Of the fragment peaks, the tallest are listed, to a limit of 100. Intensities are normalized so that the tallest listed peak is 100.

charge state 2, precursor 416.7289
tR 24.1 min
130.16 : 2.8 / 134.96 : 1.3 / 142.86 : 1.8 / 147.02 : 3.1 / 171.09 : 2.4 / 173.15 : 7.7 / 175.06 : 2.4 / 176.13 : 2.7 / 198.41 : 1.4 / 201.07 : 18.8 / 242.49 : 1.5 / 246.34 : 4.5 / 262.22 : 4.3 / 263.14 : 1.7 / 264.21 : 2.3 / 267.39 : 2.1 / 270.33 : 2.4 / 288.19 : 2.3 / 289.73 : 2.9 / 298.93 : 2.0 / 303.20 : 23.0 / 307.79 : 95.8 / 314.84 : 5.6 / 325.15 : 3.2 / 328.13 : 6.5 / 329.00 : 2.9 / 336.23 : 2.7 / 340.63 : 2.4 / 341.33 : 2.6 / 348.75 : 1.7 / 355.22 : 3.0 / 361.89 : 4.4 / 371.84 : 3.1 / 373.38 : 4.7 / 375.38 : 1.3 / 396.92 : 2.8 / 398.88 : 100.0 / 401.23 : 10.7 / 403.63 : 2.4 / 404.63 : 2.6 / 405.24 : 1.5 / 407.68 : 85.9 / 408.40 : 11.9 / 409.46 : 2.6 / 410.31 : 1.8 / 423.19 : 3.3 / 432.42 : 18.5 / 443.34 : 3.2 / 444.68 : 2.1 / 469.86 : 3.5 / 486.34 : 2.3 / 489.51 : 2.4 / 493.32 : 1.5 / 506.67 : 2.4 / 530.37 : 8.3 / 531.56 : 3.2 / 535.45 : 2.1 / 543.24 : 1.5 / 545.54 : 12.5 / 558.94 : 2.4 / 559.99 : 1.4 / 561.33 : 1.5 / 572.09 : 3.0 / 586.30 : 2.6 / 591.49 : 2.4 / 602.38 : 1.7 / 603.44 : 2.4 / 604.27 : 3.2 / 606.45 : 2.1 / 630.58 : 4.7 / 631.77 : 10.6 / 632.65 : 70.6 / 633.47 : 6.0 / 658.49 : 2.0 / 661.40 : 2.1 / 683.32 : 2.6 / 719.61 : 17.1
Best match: ISSLEGAR (high, 99%)
PTMs: none; Formula: C34H61N11O13; Error: -2.1 ppm; Intensity explained: 57%; Source protein: Fatty acid synthase (FASN, P49327); Position in protein: 1946-1953; Precursor neutral mass: 831.443 Da; Residues the ladder does not order: A7-R8
Marked peaks: b2 at 201.07, y2 at 246.34, b3-18 at 270.33, b3 at 288.19, y3 at 303.20, y6-18^2 at 307.79, b4 at 401.23, prec-18^2 at 407.68, y4 at 432.42, b5 at 530.37, b5 M+1 at 531.56, y5 at 545.54, y6 at 632.65, y6 M+1 at 633.47, y7 at 719.61

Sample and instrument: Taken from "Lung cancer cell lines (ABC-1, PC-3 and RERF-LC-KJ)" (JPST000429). Source species: Homo sapiens. The sample: strain: PC-3; material: cells; health: lung adenocarcinoma. enzyme=trypsin. Spectra were recorded on LTQ Orbitrap using CID fragmentation. MS2 resolution: low (0.5 m/z tolerance).